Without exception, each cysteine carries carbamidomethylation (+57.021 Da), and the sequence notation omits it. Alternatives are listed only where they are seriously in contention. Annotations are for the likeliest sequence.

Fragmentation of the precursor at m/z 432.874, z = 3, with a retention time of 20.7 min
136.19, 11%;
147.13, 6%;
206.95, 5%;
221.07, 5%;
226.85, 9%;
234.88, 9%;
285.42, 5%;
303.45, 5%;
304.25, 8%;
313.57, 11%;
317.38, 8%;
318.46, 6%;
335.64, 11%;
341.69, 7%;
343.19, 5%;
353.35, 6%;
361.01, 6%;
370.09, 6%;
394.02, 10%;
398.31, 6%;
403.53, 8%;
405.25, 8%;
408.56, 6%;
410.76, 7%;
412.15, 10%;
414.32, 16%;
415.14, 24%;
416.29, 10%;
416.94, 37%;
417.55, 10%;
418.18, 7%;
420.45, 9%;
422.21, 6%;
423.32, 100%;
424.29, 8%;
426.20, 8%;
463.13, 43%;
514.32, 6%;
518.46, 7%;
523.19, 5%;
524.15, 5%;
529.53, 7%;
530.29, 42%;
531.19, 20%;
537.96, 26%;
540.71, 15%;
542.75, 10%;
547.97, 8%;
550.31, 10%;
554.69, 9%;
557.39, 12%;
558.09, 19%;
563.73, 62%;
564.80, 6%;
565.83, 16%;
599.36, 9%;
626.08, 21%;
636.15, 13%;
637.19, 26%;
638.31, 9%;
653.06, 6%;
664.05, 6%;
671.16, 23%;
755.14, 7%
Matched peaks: y3 (463.13) | y4 (626.08) | y4 2+ (313.57) | y5 2+ (370.09) | y9 2+ (563.73) | b6 (558.09) | b7 (671.16) | b8 2+ (417.55) | immonium Y (136.19)
Candidate: GLDSGQLYCQR
Estimated confidence: confident
Mods: only the fixed ones
Formula: C53H85N17O19S
Share of listed intensity explained: 24%
Backbone bonds with an ion: 4 of 10
Source protein: Uncharacterized protein (C8U37_10199, A0A2T5IR23)
Protein positions: 38-48

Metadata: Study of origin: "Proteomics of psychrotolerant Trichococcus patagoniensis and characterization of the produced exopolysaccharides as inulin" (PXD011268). The sample analysed here came from Trichococcus patagoniensis. The sample: strain: DSM 18806T; material: cells; treatment: growth at 0 °C; extract: French press lysate, in-gel tryptic digest; fraction: gel slice c. The peptides result from digestion with trypsin. Which instrument and fragmentation? LTQ Orbitrap and CID. Fragment masses are of low resolution, good to about 0.5 m/z.